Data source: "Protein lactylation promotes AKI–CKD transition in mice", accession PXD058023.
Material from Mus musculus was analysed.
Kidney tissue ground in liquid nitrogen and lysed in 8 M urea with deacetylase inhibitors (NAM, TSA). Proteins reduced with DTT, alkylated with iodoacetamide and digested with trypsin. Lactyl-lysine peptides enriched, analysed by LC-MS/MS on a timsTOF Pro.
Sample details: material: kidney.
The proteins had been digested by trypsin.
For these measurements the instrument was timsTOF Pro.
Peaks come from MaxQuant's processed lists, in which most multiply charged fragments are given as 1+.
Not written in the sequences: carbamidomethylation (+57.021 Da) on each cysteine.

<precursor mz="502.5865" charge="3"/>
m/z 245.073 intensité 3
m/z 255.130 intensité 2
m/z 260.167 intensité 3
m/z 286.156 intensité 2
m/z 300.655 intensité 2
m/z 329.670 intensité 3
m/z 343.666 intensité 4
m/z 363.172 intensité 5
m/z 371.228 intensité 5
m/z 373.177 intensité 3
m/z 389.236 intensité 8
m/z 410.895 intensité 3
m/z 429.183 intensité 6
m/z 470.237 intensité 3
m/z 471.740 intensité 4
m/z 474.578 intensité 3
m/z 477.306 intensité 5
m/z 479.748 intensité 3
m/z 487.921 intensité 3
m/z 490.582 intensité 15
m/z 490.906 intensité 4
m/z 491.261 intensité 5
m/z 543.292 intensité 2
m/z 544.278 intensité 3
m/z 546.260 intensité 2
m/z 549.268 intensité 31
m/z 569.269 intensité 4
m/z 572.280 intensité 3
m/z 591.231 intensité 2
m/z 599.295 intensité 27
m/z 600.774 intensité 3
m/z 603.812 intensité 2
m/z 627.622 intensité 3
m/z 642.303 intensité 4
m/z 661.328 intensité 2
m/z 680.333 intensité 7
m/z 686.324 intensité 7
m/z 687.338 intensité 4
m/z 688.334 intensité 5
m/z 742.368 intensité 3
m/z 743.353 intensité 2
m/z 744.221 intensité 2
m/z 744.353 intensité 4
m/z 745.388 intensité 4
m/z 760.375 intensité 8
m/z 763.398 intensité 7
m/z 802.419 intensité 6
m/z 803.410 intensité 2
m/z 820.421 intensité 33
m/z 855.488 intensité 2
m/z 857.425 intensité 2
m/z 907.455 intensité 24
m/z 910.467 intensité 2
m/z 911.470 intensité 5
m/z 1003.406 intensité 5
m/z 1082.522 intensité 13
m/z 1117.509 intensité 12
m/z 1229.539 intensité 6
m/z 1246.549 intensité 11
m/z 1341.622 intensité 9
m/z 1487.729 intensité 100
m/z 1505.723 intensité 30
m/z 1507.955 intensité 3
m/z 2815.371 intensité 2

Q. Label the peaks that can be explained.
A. y6 820.42 | y4 549.27 | b5 599.30 | y7 907.46 | b9 1117.51 | b10 1246.55 | b11-H2O 1341.62 | y3 389.24 | b6 686.32 | y5 763.40 | b3 429.18 | b10-NH3 1229.54 | y6-H2O 802.42 | y3-H2O 371.23 | b7-H2O++ 363.17 | y5-H2O 745.39 | b6++ 343.67 | b8-H2O++ 470.24 | b7 743.35

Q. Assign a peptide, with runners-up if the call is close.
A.
  YHQIGSGK(+86.04)CEIK - high, 90%

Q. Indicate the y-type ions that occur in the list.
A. y3, y4, y5, y6 and y7.

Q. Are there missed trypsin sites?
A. There are none.

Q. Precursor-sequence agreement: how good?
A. The computed m/z is 502.5854; the error is therefore +2.2 ppm.